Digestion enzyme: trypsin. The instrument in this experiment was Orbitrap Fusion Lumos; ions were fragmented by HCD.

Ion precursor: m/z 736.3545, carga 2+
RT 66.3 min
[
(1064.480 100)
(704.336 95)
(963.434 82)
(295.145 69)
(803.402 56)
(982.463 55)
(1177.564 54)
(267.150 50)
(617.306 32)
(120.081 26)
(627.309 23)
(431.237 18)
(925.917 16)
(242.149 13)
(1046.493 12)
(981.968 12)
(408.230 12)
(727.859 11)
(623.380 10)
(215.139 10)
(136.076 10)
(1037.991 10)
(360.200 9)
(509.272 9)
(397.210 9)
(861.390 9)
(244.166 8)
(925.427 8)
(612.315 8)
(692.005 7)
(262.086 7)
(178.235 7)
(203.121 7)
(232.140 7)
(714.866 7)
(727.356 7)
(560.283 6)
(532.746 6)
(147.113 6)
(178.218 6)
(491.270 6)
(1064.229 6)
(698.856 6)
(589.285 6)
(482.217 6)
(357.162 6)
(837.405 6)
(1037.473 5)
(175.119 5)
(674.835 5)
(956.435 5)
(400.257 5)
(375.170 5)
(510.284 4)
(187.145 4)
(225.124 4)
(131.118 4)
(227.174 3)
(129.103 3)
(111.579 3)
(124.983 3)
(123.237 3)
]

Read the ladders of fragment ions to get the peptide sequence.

The uncharged mass of the precursor at m/z 736.3545 (2+) is 1470.694 Da.

y series (read from the C-terminus; start 19.018, water plus a proton):
y1 175.119: +156.101 = R
y2 232.140: +57.021 = G
y(n) 360.200: +128.060 = a gap consistent with Q, or A + G
y(n) 431.237: +71.037 = A
y(n) 560.283: +129.046 = E
y(n) 617.306: +57.023 = G
y(n) 704.336: +87.030 = S
y(n) 803.402: +99.066 = V
y(n) 963.434: +160.032 = C(+57.02)
y(n) 1064.480: +101.046 = T
y(n) 1177.564: +113.084 = L/I
Whole peptide (MH+) minus the last y ion: 294.14 = a mass that would fit F + F

Reading the b ions from the N-terminus, with a proton (1.007) as the start:
b2 295.145: +294.138 = a mass that would fit F + F
b3 408.230: +113.085 = L/I
b4 509.272: +101.042 = T

Partial sequence: (294.138 Da)LTC(+57.02)VSGEA(128.060 Da)GR. Each L may be isoleucine.

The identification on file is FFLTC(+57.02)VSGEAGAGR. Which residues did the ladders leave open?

FF accounts for the 294.138 gap (calc. 294.137).
GA accounts for the 128.060 gap (calc. 128.059).
Calculated mass 1470.693 Da; observed 1470.694 Da.

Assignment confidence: 0.99
Ions assigned: immonium F at 120.081 | y1 at 175.119 | int(LT-CO) at 187.145 | int(LT) at 215.139 | y2 at 232.140 | int(TC(+57.02)) at 262.086 | a2 at 267.150 | b2 at 295.145 | int(LTC(+57.02)-H2O) at 357.162 | y4 at 360.200 | int(LTC(+57.02)) at 375.170 | b3 at 408.230 | y5 at 431.237 | y10++ at 482.217 | b4-H2O at 491.270 | b4 at 509.272 | y11++ at 532.746 | y6 at 560.283 | y12++ at 589.285 | y7 at 617.306 | y8 at 704.336 | prec-H2O++ at 727.356 | prec-H2O++ isotope at 727.859 | y9 at 803.402 | b7-H2O at 837.405 | y10 at 963.434 | y11 at 1064.480 | y12 at 1177.564